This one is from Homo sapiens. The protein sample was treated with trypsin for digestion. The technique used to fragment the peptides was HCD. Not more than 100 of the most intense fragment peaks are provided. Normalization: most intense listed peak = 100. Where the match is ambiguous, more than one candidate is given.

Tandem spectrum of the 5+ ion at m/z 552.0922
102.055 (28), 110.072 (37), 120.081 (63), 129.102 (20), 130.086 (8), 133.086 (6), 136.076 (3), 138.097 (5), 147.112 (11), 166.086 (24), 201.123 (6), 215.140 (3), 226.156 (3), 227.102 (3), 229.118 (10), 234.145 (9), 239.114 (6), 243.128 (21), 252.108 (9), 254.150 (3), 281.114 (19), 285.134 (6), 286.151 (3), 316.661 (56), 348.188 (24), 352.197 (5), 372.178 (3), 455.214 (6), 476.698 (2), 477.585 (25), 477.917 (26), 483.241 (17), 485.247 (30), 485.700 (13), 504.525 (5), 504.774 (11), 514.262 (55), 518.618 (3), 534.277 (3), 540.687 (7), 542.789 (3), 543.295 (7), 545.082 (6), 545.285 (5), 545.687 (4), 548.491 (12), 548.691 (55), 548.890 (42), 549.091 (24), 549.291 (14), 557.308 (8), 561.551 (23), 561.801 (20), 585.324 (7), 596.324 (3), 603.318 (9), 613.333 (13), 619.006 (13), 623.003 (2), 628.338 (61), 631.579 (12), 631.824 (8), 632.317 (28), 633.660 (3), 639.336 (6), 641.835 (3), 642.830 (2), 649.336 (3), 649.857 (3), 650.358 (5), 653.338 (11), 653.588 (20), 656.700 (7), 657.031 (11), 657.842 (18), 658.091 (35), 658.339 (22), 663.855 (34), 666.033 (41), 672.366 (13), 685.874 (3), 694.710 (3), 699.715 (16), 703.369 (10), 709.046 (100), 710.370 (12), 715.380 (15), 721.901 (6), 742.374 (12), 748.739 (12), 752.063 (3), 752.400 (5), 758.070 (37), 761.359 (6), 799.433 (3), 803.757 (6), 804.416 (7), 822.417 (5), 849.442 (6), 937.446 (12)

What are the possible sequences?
{"RELDVEVSRLEARLSELEFHNSK": "99%"}

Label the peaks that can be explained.
b_18 3+ at 709.05, imm F at 120.08, b_16 3+ at 628.34, y_5 2+ at 316.66, b_4 at 514.26, prec-NH3 5+ at 548.69, prec-NH3 5+ isotope at 548.89, b_17 3+ at 666.03, imm H at 110.07, b_19 3+ at 758.07, b_11 2+ at 663.86, y_4 at 485.25, imm E at 102.06, y_5 at 632.32, y_12 3+ isotope at 477.92, y_12 3+ at 477.59, prec-NH3 5+ 2nd isotope at 549.09, y_3 at 348.19, y_3-NH3 2+ at 166.09, y_4 2+ at 243.13, y_1-H2O at 129.10, y_18 3+ at 715.38, prec-NH3 5+ 3rd isotope at 549.29, b_5 at 613.33, y_17 3+ at 672.37, prec-H2O 5+ at 548.49, b_6 at 742.37, y_1 at 147.11, int LD at 229.12, y_2 at 234.15, int HN at 252.11, y_1-NH3 at 130.09, b_15 3+ at 585.32, y_6 at 761.36, int LS at 201.12, int FH at 285.13, b_20 3+ at 803.76, y_16 3+ at 639.34, b_2 at 286.15, b_9 2+ at 542.79, b_13 3+ at 518.62, y_6-H2O 2+ at 372.18, b_9-NH3 2+ at 534.28

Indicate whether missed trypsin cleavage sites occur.
Count: 3. Location: after R1, R9 and R13.

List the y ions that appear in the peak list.
y1, y2, y3, y4, y5, y6, y12, y16, y17 and y18.

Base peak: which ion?
The signal at m/z 709.046 corresponds to b_18 3+, namely the first 18 residues (RELDVEVSRLEARLSELE), charge 3+.